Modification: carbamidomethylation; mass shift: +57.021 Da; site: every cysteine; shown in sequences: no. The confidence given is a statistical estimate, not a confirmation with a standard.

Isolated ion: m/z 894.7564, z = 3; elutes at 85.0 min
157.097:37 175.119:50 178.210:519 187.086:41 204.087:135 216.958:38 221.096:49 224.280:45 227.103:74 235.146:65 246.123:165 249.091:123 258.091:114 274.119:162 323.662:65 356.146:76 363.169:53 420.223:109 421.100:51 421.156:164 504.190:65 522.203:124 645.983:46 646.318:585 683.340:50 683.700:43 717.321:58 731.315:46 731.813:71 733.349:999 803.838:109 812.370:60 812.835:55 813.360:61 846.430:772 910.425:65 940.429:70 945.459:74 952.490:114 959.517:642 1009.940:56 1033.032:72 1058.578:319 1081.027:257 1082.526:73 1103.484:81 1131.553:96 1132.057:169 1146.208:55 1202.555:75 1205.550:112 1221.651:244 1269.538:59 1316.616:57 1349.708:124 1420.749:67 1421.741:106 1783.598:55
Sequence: SWM[+15.9949]TPCPEEKAQYVLISPEASSR
Match confidence: 99%
PTMs: oxidation on M3 | Chemical formula: C116H180N30O39S2 | Theoretical neutral mass: 2681.2465 Da | Precursor error: +0.3 ppm | Explained intensity: 76% | Bond coverage: 14 of 22 | Precursor neutral mass: 2681.247 Da
What each peak is:
157.097 37 ?
175.119 50 y1
178.210 519 ?
187.086 41 ?
204.087 135 ?
216.958 38 ?
221.096 49 int. M[+15.9949]T-CO
224.280 45 ?
227.103 74 int. PE
235.146 65 ?
246.123 165 a2
249.091 123 int. M[+15.9949]T
258.091 114 int. PC
274.119 162 b2
323.662 65 y6++
356.146 76 int. PEE
363.169 53 int. AQY
420.223 109 y4
421.100 51 ?
421.156 164 b3
504.190 65 b4-H2O
522.203 124 b4
645.983 46 ?
646.318 585 y6
683.340 50 int. PEEKAQ
683.700 43 ?
717.321 58 ?
731.315 46 b12++
731.813 71 b12++ isotope
733.349 999 y7
803.838 109 b13-H2O++
812.370 60 ?
812.835 55 b13++
813.360 61 ?
846.430 772 y8
910.425 65 ?
940.429 70 ?
945.459 74 ?
952.490 114 y17++
959.517 642 y9
1009.940 56 ?
1033.032 72 ?
1058.578 319 y10
1081.027 257 y19++
1082.526 73 ?
1103.484 81 ?
1131.553 96 y20++
1132.057 169 y20++ isotope
1146.208 55 ?
1202.555 75 b21-NH3++
1205.550 112 ?
1221.651 244 y11
1269.538 59 ?
1316.616 57 ?
1349.708 124 y12
1420.749 67 y13
1421.741 106 y13 isotope
1783.598 55 ?

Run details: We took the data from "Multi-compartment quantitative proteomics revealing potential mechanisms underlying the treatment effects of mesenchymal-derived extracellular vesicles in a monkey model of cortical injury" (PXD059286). Taxonomy: Macaca mulatta. Recorded for this sample: material: depleted plasma; health: cortical injury of primary motor cortex; time: 14 days after injury (before second infusion). Proteolytic enzyme: trypsin. Data were collected with HCD fragmentation on Orbitrap Fusion Lumos.